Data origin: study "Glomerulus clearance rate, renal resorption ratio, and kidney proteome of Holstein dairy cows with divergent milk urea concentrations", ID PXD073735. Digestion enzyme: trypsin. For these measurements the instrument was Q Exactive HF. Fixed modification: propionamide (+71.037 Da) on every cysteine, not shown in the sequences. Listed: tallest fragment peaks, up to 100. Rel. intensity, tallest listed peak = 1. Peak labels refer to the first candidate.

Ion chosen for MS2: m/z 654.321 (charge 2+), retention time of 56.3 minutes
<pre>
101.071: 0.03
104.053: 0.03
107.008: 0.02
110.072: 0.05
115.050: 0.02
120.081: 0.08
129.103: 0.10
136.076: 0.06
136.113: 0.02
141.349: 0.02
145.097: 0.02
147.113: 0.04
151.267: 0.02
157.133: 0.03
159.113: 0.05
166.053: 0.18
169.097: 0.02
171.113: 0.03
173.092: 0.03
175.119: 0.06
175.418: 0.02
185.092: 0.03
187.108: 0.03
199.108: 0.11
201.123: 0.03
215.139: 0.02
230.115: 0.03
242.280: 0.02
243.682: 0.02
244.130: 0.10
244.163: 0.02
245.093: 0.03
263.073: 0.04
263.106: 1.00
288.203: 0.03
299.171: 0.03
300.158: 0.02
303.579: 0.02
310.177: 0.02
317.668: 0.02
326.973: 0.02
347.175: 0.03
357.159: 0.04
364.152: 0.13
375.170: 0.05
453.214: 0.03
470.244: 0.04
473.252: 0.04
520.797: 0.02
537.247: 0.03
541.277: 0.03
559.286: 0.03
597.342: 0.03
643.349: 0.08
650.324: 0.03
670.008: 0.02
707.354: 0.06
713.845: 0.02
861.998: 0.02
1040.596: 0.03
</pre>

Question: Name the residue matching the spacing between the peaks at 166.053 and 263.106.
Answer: Observed difference: 97.053. Matching residue: proline (P). Residue mass: 97.053.

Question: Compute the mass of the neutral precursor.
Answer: 1306.627 Da, which is the difference m/z − 1.00728 multiplied by 2.

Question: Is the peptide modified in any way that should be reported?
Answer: Yes. Modification list: oxidation on M14.

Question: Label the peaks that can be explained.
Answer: y1+ at 166.053; y2+ at 263.106; y3+ at 364.152; b2+ at 187.108; b3+ at 244.130; b4+ at 375.170; b6+ at 559.286; y2-CH4SO+ at 199.108; y2-H2O+ at 245.093; y3-CH4SO+ at 300.158; b2-H2O+ at 169.097; b4-H2O+ at 357.159; b5-H2O+ at 470.244; b6-H2O+ at 541.277; a2+ at 159.113; a4+ at 347.175; internal GG at 115.050; internal GI at 171.113; internal IT at 215.139; internal IAGG at 299.171; Imm-M at 104.053

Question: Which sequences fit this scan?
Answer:
#1 SVGMIAGGTGITPM[+15.9949]	0.99

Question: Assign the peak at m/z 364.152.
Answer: Assignment for m/z 364.152: y3+, i.e. the last 3 residues (TPM), charge 1+.

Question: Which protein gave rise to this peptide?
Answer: NADH-cytochrome b5 reductase 3 (CYB5R3, P07514), residues 174 to 187.